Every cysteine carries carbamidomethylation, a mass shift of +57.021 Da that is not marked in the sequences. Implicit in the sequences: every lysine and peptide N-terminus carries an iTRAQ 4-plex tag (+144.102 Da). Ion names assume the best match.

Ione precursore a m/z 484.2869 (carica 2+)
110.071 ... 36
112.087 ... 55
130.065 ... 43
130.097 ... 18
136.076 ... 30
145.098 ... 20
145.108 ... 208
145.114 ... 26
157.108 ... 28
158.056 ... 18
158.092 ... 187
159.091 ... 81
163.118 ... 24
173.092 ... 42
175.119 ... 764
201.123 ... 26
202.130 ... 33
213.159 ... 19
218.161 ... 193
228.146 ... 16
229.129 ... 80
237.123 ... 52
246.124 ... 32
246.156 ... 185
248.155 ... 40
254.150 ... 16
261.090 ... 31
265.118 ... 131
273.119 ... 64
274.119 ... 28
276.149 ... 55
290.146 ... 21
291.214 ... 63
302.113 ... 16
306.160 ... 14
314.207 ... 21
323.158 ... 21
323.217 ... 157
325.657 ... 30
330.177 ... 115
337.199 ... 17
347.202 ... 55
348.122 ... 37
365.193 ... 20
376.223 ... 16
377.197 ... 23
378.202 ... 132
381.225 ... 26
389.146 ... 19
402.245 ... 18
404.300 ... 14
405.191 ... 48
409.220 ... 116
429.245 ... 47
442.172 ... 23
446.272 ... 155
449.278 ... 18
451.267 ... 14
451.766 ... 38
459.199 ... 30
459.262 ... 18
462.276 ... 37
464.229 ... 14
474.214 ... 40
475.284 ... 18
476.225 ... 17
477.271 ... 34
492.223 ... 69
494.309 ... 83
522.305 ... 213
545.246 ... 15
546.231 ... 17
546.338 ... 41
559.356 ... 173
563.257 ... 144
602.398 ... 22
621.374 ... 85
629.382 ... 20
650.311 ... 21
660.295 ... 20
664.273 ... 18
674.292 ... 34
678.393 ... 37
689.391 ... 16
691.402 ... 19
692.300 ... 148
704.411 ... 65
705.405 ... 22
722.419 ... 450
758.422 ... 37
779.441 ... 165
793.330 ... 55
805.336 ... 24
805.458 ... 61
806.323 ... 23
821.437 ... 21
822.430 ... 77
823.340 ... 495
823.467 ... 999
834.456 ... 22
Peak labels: 112.087 [Imm-R-NH3] | 136.076 [Imm-Y] | 145.108 [whole tag] | 157.108 [y1-H2O] | 158.092 [y1-NH3] | 175.119 [y1] | 218.161 [a1] | 228.146 [y2-H2O] | 229.129 [y2-NH3] | 246.156 [b1] | 314.207 [int. LVT] | 330.177 [y3-NH3] | 347.202 [y3] | 376.223 [int. YLV] | 381.225 [a2] | 409.220 [b2] | 429.245 [y4-NH3] | 446.272 [y4] | 475.284 [precursor-H2O²⁺] | 477.271 [int. YLVT] | 494.309 [a3] | 522.305 [b3] | 559.356 [y5] | 621.374 [b4] | 704.411 [b5-H2O] | 722.419 [b5]
Peptide: TYLVTAR
ID confidence: 98%
Formula: C41[13C]3H74N11[15N]O12
Theoretical neutral mass: 966.5620 Da
Precursor error: -2.9 ppm

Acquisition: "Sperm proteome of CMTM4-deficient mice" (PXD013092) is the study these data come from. Material from Mus musculus was analysed. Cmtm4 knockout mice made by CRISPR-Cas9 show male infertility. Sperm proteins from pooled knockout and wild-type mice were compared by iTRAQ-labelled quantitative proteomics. Conditions of this sample: material: sperm; itraq mix: Cmtm4 knockout and wild type. Cleaved with trypsin. MS instrument: Q Exactive.